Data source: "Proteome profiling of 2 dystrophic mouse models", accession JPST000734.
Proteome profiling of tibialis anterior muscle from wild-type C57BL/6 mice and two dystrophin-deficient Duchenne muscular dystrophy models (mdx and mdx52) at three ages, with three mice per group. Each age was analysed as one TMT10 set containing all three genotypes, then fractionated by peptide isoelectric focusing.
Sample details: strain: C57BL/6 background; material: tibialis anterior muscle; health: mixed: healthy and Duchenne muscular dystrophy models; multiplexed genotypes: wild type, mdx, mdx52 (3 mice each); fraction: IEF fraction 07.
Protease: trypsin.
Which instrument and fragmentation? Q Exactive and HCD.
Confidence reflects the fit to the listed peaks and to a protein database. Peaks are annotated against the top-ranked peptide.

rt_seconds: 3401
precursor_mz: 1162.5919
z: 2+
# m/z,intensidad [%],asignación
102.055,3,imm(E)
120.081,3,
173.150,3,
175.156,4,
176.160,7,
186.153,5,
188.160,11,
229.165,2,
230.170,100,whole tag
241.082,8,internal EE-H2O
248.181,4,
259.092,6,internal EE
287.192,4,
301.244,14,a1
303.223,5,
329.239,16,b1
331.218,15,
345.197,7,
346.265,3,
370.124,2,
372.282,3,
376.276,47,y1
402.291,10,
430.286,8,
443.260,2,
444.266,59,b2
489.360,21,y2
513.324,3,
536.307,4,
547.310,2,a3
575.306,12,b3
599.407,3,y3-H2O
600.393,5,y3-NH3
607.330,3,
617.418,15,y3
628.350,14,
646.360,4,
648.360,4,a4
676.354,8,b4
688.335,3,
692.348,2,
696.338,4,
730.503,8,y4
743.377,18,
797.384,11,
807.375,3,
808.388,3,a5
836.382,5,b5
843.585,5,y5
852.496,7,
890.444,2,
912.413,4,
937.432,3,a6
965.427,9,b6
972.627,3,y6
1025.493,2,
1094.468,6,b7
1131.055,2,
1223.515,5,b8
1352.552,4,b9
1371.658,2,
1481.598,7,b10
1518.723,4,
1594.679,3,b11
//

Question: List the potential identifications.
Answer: [TMT6plex]-VDMTC[Carbamidomethyl]EEEEELLQLK[TMT6plex] (prob. 0.99)

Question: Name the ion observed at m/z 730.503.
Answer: m/z 730.503 is assigned as y4, that is, the last 4 residues (LQLK), charge 1+.

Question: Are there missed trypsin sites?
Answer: Missed sites: 0.